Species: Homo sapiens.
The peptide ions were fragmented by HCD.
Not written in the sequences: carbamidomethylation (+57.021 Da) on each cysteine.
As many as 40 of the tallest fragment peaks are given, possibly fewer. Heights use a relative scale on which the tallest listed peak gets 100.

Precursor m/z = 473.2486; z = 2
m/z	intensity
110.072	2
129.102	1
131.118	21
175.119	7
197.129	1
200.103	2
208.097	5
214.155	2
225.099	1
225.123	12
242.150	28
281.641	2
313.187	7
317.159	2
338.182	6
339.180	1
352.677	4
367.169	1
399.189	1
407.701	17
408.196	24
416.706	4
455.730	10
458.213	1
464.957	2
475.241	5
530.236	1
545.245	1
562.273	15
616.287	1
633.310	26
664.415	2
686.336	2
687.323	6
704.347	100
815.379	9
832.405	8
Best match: LQAASHYR, 99%
Mods: none
Calculated mass: 944.4828 Da
Precursor mass error: -0.2 ppm
From protein: Nuclear pore complex protein Nup133 (NUP133, Q8WUM0)
Location: 736-743
Species: Homo sapiens
Observed mass: 944.483 Da
Fragment assignments: 175.119 y(1); 338.182 y(2); 475.241 y(3); 562.273 y(4); 281.641 y(4)++; 633.310 y(5); 317.159 y(5)++; 704.347 y(6); 352.677 y(6)++; 832.405 y(7); 416.706 y(7)++; 242.150 b(2); 313.187 b(3); 458.213 y(3)-NH3; 545.245 y(4)-NH3; 616.287 y(5)-NH3; 686.336 y(6)-H2O; 687.323 y(6)-NH3; 815.379 y(7)-NH3; 407.701 y(7)-H2O++; 408.196 y(7)-NH3++; 225.123 b(2)-NH3; 214.155 a(2); 200.103 int QA; 225.099 int SH; 110.072 Imm-H